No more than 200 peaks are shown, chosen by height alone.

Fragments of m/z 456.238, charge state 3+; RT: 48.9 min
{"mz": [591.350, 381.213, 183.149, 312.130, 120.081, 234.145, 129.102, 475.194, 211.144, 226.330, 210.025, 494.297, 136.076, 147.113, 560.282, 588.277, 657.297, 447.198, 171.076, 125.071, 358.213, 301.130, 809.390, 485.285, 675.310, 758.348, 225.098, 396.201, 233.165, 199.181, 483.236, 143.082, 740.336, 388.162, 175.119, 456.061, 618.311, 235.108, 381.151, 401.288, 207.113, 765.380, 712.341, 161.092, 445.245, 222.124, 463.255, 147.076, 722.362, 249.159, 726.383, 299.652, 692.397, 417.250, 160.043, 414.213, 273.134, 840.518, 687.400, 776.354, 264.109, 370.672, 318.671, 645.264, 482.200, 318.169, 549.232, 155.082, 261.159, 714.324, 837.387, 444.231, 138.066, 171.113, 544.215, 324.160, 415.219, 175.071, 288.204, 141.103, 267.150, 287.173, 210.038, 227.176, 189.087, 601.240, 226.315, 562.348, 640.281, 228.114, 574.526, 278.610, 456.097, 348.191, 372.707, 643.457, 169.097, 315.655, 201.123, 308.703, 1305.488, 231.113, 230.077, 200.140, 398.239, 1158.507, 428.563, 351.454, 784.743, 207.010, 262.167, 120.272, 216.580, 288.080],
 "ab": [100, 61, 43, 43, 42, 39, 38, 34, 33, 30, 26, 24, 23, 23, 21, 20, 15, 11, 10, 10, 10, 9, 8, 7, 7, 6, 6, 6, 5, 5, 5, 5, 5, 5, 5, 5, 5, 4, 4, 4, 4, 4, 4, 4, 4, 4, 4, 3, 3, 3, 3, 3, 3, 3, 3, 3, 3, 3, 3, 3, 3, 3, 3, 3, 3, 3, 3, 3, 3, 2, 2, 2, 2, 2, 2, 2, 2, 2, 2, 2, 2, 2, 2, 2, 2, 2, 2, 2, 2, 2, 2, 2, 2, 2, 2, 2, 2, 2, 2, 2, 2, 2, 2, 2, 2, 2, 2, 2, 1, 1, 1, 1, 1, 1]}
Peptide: SSHYLSTPIFSK [firm]
Monoisotopic mass: 1365.6929 Da; Matched intensity: 72%; Bonds covered: 10 of 11; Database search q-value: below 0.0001; Protein match: RCG29047, isoform CRA_a (rCG_29047, A6HUX2); Protein positions: 25-36; Species: Rattus norvegicus; Neutral mass: 1365.692 Da; Stretches of unproven order: none
Annotated peaks: 147.113 y1, 234.145 y2, 381.213 y3, 494.297 y4, 591.350 y5, 692.397 y6, 175.071 b2, 312.130 b3, 475.194 b4, 588.277 b5, 675.310 b6, 776.354 b7, 129.102 y1-H2O, 287.173 y5-H2O 2+, 657.297 b6-H2O, 758.348 b7-H2O, 147.076 a2, 447.198 a4, 560.282 a5, 161.092 internal ST-CO, 171.076 internal ST-H2O, 183.149 internal PI-CO, 189.087 internal ST, 201.123 internal LS, 207.113 internal FS-CO, 211.144 internal PI, 225.098 internal SH, 233.165 internal IF-CO, 235.108 internal FS, 261.159 internal IF, 273.134 internal HY-CO, 301.130 internal HY, 348.191 internal IFS, 358.213 internal PIF, 388.162 internal SHY, 414.213 internal HYL, 445.245 internal PIFS, 120.081 immonium F, 136.076 immonium Y

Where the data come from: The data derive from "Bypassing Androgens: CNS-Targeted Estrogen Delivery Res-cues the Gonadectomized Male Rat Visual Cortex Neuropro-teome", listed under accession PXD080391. The biological material was derived from Rattus norvegicus. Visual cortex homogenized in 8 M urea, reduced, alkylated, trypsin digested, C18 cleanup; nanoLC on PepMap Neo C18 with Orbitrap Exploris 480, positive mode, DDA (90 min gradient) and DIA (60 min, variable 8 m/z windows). Experimental condition: strain: Brown Norway; material: visual cortex. The peptides result from digestion with trypsin. Acquisition instrument: Orbitrap Exploris 480.